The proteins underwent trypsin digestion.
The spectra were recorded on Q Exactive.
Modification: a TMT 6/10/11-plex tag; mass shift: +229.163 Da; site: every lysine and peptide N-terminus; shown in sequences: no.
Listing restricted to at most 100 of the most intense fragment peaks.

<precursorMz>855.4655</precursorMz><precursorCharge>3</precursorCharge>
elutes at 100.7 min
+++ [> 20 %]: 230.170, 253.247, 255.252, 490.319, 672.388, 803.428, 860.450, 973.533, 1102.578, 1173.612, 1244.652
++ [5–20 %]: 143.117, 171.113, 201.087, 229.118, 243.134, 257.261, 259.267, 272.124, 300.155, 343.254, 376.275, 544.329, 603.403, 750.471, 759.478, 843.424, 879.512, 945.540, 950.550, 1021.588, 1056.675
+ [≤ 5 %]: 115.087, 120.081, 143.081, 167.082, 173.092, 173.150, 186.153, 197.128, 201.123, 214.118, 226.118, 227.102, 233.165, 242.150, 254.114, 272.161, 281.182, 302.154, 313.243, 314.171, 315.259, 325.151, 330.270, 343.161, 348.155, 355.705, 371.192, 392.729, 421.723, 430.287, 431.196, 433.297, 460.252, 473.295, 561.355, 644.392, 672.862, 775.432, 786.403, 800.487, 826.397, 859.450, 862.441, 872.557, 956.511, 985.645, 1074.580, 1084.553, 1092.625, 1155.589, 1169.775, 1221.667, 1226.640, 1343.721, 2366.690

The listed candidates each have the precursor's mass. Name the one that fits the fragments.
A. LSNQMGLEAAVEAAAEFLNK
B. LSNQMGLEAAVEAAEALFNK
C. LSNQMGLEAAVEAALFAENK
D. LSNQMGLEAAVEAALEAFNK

Best fit: A
Matches among the b and y ions: 20 for A, 18 for B, 17 for C and 17 for D.

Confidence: firm, 99%
Marked peaks: AA-CO internal (115.087), F immonium (120.081), AA internal (143.081), GL-CO internal (143.117), GL internal (171.113), EA-CO internal (173.092), EA internal (201.087), VE-CO internal (201.123), AAA internal (214.118), VE internal (229.118), whole tag (230.170), AAV internal (242.150), LE internal (243.134), EAA-H2O internal (254.114), EAA internal (272.124), GLE internal (300.155), MGL internal (302.154), LEA internal (314.171), a1 (315.259), EAAA internal (343.161), b1 (343.254), AEF internal (348.155), GLEA internal (371.192), y1 (376.275), b2 (430.287), MGLE internal (431.196), y2-NH3 (473.295), y2 (490.319), b3 (544.329), y3 (603.403), a4 (644.392), b4 (672.388), y4 (750.471), a5 (775.432), b5-NH3 (786.403), b5 (803.428), b6-NH3 (843.424), b6 (860.450), y5 (879.512), a7 (945.540), y6 (950.550), b7-NH3 (956.511), b7 (973.533), y7 (1021.588), a8 (1074.580), y8 (1092.625), b8 (1102.578), b9 (1173.612), y9 (1221.667), b10-H2O (1226.640), b10 (1244.652), b11 (1343.721)